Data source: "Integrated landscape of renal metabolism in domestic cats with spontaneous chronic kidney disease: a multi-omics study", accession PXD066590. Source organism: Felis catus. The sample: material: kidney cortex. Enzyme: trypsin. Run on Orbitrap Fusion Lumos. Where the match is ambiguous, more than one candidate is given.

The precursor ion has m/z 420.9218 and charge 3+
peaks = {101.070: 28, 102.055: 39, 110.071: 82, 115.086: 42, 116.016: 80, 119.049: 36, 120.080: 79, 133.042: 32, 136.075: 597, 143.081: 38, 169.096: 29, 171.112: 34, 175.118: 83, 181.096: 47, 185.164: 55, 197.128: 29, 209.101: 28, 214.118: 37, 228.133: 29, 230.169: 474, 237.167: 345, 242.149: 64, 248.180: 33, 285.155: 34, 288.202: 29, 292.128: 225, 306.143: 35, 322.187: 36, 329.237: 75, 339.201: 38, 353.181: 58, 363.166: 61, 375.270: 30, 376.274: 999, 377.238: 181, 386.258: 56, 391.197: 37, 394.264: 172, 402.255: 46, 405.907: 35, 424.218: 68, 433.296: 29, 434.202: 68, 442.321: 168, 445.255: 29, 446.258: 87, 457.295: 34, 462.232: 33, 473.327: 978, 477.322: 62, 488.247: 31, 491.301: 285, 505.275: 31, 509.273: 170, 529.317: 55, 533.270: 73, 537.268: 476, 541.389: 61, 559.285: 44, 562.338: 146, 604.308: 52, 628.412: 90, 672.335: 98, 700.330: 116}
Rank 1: AAYQVAALPK(tmt)
Reliability: firm
Not ruled out: none found
Mass error: -0.4 ppm
Share of listed intensity explained: 55%
Cleavages seen: 7 of 9
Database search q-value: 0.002
From protein: 2-iminobutanoate/2-iminopropanoate deaminase (A0ABI7YKF6)
Order not shown by the fragments: A7-L8
Assignments: 376.274 [y1] | 473.327 [y2] | 237.167 [y2++] | 143.081 [b2] | 306.143 [b3] | 434.202 [b4] | 533.270 [b5] | 604.308 [b6] | 115.086 [a2] | 505.275 [a5] | 171.112 [internal VA] | 228.133 [internal QV] | 242.149 [internal VAA] | 292.128 [internal YQ] | 363.166 [internal AYQ] | 391.197 [internal YQV] | 462.232 [internal AYQV] | 101.070 [Q immonium] | 136.075 [Y immonium] | 230.169 [intact tag]